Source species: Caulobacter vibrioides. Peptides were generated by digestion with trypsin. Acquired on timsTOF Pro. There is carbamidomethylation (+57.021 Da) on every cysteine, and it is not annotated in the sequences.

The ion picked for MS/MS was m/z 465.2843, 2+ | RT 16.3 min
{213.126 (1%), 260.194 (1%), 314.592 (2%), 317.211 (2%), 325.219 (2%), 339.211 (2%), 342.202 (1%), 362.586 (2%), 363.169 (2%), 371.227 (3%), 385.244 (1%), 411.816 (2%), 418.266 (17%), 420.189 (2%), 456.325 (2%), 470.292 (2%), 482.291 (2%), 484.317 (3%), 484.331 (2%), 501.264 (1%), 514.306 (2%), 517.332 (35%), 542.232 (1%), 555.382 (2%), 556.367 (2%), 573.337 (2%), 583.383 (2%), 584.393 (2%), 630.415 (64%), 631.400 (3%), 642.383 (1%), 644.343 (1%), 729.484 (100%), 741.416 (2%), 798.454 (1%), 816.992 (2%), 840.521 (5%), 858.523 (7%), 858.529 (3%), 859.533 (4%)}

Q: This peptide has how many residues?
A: Its length is 9 residues.

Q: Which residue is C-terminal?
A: Lysine (K).

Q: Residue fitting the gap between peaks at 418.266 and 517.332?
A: For a gap of 99.066, the match is valine (V), with residue mass 99.068.

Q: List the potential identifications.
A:
- AEVLVTGIK 0.99

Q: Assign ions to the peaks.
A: y2 at 260.194, internal-EVL at 342.202, internal-LVTG at 371.227, y4 at 418.266, y5 at 517.332, y6 at 630.415, y7 at 729.484, y8-H2O at 840.521, y8 at 858.529

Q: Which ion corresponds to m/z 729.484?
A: m/z 729.484 is assigned as y7, that is, the last 7 residues (VLVTGIK), charge 1+.

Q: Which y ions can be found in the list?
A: y2, y4, y5, y6, y7 and y8.